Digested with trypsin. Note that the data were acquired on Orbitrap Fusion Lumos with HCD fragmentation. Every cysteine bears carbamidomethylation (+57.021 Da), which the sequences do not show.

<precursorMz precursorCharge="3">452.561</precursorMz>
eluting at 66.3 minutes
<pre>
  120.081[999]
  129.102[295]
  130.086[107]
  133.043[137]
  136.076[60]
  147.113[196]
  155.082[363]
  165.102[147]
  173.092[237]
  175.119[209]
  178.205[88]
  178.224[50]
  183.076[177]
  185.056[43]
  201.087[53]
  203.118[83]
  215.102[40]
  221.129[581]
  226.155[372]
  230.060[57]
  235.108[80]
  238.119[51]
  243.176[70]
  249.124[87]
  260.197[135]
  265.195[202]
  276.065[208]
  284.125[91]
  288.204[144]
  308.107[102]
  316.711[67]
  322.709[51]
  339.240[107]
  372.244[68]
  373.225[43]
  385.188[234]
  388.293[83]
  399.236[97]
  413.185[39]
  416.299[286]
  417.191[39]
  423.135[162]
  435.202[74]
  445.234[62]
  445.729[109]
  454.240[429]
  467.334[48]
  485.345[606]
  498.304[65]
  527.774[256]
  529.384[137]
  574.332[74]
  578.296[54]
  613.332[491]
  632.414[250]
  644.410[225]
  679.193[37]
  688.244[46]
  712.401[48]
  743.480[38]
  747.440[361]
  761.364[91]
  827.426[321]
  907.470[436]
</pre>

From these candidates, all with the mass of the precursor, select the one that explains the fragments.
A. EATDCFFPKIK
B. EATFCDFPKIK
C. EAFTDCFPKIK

Chosen: B (EATFCDFPKIK). Matched b and y ion counts: 10 for A, 13 for B and 11 for C.

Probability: 0.99
Annotated peaks: y(1) = 147.113; y(2) = 260.197; y(3) = 388.293; y(4) = 485.345; y(4) 2+ = 243.176; y(5) = 632.414; y(5) 2+ = 316.711; y(6) = 747.440; y(7) = 907.470; y(7) 2+ = 454.240; y(8) 2+ = 527.774; y(9) 2+ = 578.296; b(2) = 201.087; y(1)-H2O = 129.102; y(1)-NH3 = 130.086; y(4)-H2O = 467.334; y(7)-H2O 2+ = 445.234; y(7)-NH3 2+ = 445.729; b(2)-H2O = 183.076; b(3)-H2O = 284.125; a(2) = 173.092; TF-CO internal = 221.129; PK internal = 226.155; TF internal = 249.124; CD internal = 276.065; FC internal = 308.107; PKI internal = 339.240; FPK internal = 373.225; FCD internal = 423.135; imm F = 120.081; imm C(cam) = 133.043